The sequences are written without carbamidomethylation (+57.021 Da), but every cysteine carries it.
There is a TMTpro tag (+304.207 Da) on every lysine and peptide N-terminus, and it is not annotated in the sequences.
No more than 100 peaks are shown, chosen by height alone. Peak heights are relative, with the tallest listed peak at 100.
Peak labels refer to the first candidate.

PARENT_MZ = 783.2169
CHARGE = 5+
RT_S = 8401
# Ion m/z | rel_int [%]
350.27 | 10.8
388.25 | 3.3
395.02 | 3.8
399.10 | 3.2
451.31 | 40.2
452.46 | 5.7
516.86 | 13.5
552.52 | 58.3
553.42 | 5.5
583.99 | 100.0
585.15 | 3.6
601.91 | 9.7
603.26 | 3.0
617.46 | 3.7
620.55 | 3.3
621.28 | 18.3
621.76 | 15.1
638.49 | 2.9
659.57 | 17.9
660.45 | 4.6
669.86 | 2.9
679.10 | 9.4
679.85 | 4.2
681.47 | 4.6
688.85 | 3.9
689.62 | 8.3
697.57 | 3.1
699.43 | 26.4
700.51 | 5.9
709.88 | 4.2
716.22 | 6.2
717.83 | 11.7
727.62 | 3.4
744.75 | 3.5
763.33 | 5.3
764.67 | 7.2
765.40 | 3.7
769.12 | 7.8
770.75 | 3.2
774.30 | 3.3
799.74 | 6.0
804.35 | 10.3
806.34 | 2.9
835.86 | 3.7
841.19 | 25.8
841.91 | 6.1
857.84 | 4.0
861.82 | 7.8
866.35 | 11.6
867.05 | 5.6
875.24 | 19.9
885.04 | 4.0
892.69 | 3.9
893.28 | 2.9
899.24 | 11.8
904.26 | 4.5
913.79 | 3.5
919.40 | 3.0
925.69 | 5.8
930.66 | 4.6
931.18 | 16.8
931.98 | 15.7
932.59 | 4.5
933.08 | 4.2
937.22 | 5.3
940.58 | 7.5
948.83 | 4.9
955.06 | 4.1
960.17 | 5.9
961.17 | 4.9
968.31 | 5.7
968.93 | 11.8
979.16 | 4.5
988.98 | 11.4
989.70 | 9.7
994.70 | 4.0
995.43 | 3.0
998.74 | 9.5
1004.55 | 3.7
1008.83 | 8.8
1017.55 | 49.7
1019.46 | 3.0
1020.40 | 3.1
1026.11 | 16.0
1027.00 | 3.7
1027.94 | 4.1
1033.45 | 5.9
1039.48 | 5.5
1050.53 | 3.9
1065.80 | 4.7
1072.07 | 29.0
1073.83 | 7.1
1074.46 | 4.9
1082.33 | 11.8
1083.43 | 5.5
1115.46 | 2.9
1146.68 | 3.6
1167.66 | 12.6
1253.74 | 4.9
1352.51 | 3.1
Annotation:
- y3++, 350.27
- y1, 451.31
- y1 13C, 452.46
- b7++, 516.86
- y2, 552.52
- y2 13C, 553.42
- b9++, 601.91
- y3-H2O, 681.47
- b4, 689.62
- y3, 699.43
- y3 13C, 700.51
- b11++, 875.24
- y14++, 968.93
- b13++, 988.98
- b14-H2O++, 1008.83
- b14++, 1017.55
- y15++, 1026.11
- y16++, 1082.33
Matches:
1) DVVAVIMAVNKLDGPCFTSEDEDVFTK, 99%
Mods: only the fixed ones; Formula: C155[13C]21H282N34[15N]6O54S2; Monoisotopic mass: 3911.0518 Da; Error: -0.9 ppm; Intensity explained: 34%; Backbone bonds with an ion: 10 of 26; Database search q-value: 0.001; Protein: Rod cGMP-specific 3',5'-cyclic phosphodiesterase subunit beta (Pde6b, P23440); Location: 185-211; Stretches of unproven order: D1-A4, V5-M7, A8-V9, N10-K11, P15-V24

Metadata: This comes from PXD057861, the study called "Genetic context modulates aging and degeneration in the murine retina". Species sampled: Mus musculus. Recorded for this sample: material: retina; mixed conditions: nine mouse strains at 4, 12 and 18 months, both sexes, plus pooled carrier channel. The enzyme used for digestion was trypsin. Peptides were fragmented with CID and the spectra were recorded on Orbitrap Eclipse. The fragment scans are low resolution (about ±0.5 m/z).